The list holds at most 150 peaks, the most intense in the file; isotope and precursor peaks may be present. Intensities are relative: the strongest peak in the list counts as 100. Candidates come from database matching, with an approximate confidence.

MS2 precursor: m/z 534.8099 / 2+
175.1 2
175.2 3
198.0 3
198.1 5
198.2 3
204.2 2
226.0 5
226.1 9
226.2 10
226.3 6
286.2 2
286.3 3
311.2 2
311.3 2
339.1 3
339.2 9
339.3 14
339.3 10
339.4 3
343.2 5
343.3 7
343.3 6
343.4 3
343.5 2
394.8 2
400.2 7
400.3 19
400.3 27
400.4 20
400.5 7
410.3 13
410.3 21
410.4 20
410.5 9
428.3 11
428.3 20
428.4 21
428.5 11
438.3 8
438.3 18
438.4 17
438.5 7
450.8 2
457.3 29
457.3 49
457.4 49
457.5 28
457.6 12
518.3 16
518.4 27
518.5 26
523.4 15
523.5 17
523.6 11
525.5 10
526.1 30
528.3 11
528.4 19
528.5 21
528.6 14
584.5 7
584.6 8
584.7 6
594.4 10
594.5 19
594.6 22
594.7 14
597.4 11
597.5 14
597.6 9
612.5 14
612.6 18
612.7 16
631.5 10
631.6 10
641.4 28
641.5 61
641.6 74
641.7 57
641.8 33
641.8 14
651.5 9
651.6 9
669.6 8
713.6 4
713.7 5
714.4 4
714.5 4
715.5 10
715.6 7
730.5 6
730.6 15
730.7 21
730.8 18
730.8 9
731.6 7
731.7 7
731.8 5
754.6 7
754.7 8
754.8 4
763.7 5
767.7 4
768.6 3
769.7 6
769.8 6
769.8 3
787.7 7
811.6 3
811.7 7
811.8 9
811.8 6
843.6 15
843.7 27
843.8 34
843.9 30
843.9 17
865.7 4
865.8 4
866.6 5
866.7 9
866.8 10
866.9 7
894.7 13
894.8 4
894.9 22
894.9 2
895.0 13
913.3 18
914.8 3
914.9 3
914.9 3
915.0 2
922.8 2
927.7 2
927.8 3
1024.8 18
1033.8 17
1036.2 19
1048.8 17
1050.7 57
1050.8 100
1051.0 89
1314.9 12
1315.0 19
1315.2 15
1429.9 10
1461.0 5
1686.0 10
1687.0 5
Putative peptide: VGTGIIAGGPAR (0.90)
Modified residues: none; Formula: C46H81N15O14; Calculated mass: 1067.6087 Da; Precursor mass error: -3.3 ppm; Intensity explained: 18%; From protein: Small ribosomal subunit protein uS5 (rpsE, Q6MSP2); Protein positions: 138-149; Observed mass: 1067.605 Da; Order not fixed by the main ion series: V1-T3, P10-A11
Marked peaks:
m/z 175.2: y1
m/z 343.3: y3
m/z 400.3: y4
m/z 410.3: b5-H2O
m/z 428.4: b5
m/z 457.3: y5
m/z 523.5: b6-H2O
m/z 526.1: precursor-H2O²⁺
m/z 528.5: y6
m/z 584.6: a7
m/z 594.6: b7-H2O
m/z 612.6: b7
m/z 641.6: y7
m/z 651.6: b8-H2O
m/z 669.6: b8
m/z 754.7: y8
m/z 811.8: y9
m/z 894.7: b11

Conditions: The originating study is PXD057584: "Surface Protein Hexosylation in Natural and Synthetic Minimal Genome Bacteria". The study covers Mycoplasmoides genitalium G37 and Mycoplasma mycoides subsp. capri str. GM12. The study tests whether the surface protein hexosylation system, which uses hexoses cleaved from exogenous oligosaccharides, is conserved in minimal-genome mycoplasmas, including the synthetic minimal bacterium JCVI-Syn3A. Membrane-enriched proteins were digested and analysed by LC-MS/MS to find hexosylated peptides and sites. The sample: strain: JCVI-Syn3A; material: membrane-enriched cell fraction; genotype: synthetic minimal genome; medium: SP4 medium with 3 mg/mL maltose; time: stationary phase; extract: trypsin/Lys-C digest, C18 cleanup. Proteins were digested with trypsin. The instrument in this experiment was LTQ Orbitrap Velos Pro. Fragment masses are of low resolution, good to about 0.5 m/z.